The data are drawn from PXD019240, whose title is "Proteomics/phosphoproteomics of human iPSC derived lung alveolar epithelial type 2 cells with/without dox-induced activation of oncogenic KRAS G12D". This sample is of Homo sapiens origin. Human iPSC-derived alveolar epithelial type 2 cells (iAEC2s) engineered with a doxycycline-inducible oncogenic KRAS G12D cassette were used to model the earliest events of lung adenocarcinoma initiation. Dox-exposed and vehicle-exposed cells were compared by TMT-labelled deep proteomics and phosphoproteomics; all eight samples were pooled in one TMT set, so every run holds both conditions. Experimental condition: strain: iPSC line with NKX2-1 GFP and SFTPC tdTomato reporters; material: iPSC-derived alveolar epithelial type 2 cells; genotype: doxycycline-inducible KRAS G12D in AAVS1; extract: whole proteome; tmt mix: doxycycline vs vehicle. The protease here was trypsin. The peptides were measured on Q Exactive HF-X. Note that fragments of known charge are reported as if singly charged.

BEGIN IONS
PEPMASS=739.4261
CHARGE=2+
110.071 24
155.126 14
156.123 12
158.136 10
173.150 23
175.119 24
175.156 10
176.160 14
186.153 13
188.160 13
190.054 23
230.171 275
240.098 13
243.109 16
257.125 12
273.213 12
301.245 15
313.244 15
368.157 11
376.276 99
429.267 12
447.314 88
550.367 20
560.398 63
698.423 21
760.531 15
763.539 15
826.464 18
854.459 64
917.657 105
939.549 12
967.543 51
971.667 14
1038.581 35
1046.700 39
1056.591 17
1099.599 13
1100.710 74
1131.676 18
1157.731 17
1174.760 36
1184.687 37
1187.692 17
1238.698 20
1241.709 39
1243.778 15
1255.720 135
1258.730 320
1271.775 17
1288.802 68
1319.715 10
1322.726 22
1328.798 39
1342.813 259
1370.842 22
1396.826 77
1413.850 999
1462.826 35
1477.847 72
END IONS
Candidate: (+42.01)-M(+15.99)NQEK(+229.16)LAK(+229.16) [almost certain]
PTMs: acetylation on the N-terminus, oxidation on M1, a TMT 6/10/11-plex tag on K5 and a TMT 6/10/11-plex tag on K8
Intensity explained: 30%
Peak labels:
376.276  y1
447.314  y2
560.398  y3
917.657  y4
1046.700  y5
1174.760  y6
1288.802  y7
190.054  b1
1157.731  y6-NH3
1271.775  y7-NH3
240.098  b2-CH4SO
368.157  b3-CH4SO
854.459  b5-CH4SO
967.543  b6-CH4SO
1038.581  b7-CH4SO
1477.847  p
230.171  whole tag